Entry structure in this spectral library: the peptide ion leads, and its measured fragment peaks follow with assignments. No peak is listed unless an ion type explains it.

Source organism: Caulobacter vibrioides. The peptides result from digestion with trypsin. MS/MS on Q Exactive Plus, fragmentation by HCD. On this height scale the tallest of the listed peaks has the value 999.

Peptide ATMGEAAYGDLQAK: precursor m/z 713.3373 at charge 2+
104.053 (999) "Imm-M"
136.076 (151) "Imm-Y"
145.097 (294) "a_2"
147.112 (75) "y_1"
155.082 (118) "b_2-H2O"
173.091 (158) "b_2"
187.071 (87) "internal GE"
189.070 (122) "internal MG"
218.150 (142) "y_2"
258.108 (249) "internal GEA"
286.120 (145) "b_3-H2O"
318.110 (280) "internal MGE"
346.209 (151) "y_3"
361.152 (91) "b_4"
459.291 (281) "y_4"
631.339 (495) "y_6"
794.407 (599) "y_7"
865.438 (663) "y_8"
936.485 (442) "y_9"
1122.548 (505) "y_11"
Confidence: very strong, 99%

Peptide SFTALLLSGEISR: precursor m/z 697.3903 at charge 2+
120.081 (494) "Imm-F"
145.096 (88) "internal TA-CO"
173.092 (93) "internal TA"
173.129 (104) "internal LS-CO"
175.119 (358) "y_1"
201.124 (99) "internal LS"
207.112 (459) "a_2"
235.107 (340) "b_2"
286.177 (124) "internal TAL"
318.144 (343) "b_3-H2O"
336.155 (140) "b_3"
389.181 (531) "b_4-H2O"
407.195 (240) "b_4"
502.264 (314) "b_5-H2O"
520.271 (133) "b_5"
561.300 (305) "y_5"
648.332 (653) "y_6"
761.415 (954) "y_7"
874.500 (999) "y_8"
987.577 (480) "y_9"
1058.614 (270) "y_10"
Confidence: very strong, 99%